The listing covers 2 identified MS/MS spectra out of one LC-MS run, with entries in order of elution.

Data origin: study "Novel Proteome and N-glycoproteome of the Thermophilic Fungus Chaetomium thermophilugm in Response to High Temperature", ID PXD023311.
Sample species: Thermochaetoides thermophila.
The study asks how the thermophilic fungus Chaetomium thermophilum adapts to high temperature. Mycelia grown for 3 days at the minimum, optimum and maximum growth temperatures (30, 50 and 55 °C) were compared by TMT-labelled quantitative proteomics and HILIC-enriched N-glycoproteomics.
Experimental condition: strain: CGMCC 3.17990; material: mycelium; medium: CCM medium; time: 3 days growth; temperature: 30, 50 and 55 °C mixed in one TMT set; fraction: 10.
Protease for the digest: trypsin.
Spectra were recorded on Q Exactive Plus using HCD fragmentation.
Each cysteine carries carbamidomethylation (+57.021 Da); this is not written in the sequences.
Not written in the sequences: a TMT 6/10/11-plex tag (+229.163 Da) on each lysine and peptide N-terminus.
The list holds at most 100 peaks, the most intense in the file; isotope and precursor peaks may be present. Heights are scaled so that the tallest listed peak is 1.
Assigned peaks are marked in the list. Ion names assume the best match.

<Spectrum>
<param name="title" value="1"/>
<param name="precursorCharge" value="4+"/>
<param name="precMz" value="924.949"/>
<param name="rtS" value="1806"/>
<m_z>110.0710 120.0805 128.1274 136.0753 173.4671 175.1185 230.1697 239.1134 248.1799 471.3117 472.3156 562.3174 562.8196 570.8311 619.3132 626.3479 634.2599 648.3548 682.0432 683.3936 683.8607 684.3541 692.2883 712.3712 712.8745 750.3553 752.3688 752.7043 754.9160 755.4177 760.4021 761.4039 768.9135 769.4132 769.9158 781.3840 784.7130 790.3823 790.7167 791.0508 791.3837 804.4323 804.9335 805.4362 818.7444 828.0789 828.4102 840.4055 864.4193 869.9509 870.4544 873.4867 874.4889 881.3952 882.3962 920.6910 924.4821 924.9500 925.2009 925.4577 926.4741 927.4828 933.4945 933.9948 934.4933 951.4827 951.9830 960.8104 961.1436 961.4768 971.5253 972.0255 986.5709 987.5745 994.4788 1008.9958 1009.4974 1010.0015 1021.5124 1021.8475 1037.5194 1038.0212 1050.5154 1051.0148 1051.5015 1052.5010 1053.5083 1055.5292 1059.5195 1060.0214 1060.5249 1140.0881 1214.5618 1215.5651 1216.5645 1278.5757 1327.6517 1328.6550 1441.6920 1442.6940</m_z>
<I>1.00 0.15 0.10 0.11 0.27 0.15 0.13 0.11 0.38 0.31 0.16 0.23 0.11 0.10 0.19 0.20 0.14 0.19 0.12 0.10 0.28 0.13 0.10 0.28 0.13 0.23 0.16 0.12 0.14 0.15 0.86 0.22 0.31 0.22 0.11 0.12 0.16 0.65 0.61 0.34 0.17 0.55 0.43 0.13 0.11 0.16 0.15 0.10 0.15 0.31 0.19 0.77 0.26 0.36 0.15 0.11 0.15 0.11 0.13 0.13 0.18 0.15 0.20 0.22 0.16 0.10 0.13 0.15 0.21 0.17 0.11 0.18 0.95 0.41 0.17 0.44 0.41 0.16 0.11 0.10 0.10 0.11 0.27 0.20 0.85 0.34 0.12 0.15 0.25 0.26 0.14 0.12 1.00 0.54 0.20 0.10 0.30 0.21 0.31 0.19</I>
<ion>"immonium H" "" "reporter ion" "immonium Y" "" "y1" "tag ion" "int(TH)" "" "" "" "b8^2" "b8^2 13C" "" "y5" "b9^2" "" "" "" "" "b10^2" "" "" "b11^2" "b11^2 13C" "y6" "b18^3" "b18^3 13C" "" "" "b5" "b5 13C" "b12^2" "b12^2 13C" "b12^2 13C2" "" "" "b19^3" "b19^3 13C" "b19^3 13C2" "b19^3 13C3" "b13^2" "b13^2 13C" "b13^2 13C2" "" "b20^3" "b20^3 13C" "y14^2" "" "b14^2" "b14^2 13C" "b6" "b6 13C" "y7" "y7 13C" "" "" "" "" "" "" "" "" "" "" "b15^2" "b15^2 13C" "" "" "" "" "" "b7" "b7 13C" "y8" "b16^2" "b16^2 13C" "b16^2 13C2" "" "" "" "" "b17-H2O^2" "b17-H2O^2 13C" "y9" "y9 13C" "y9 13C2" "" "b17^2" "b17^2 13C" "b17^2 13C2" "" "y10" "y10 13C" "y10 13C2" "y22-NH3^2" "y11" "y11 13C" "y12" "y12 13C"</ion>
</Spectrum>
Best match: TVNTDLIHQN(deam)GLAMYDTHNIYGLMMSQQTR selected as M+1, probability 90%
Protein's organism: Chaetomium thermophilum

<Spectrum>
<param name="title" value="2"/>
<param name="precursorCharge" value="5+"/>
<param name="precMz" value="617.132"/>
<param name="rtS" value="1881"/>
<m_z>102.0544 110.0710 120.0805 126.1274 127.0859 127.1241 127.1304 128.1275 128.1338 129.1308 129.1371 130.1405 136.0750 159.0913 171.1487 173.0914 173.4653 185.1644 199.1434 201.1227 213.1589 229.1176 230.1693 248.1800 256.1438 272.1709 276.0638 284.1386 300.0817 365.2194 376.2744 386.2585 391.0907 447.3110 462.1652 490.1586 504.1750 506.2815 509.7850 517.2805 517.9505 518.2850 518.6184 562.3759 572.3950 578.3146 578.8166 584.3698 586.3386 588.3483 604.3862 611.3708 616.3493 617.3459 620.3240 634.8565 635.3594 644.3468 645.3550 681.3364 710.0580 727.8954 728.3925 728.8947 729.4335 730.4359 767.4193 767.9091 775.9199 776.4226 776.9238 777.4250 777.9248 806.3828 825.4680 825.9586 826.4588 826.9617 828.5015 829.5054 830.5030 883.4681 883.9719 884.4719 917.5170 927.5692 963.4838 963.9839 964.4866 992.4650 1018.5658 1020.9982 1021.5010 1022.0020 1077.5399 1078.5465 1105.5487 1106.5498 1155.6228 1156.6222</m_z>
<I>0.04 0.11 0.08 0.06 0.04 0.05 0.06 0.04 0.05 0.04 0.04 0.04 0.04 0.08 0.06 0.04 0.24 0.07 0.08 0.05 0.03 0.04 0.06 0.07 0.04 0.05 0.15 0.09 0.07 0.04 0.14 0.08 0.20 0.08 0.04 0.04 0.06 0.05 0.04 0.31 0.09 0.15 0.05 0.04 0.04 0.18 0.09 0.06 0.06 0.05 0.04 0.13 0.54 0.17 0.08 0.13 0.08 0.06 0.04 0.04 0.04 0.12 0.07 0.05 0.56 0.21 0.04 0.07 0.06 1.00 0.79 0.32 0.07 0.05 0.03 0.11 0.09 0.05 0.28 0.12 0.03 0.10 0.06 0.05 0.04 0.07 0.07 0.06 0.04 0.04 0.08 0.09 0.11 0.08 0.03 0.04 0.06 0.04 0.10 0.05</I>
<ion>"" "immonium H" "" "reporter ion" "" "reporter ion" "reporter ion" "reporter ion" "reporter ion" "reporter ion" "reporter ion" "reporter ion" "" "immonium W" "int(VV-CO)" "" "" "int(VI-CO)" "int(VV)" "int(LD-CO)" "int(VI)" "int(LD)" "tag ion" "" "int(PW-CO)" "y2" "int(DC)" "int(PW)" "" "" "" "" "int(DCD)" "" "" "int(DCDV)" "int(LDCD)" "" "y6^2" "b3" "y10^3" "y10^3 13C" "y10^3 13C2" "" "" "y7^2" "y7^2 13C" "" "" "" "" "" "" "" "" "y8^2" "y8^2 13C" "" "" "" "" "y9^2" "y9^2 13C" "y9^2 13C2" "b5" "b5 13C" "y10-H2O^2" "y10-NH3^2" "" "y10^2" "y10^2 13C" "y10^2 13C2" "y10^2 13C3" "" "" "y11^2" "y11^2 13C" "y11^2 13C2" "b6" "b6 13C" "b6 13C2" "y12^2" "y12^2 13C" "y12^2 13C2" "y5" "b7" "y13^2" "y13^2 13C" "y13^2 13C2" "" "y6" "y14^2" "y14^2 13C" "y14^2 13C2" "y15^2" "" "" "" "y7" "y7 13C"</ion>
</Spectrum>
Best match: TADVIVVLDCDVPWIHTQCKPR selected as M+1, probability 99%
Protein's organism: Chaetomium thermophilum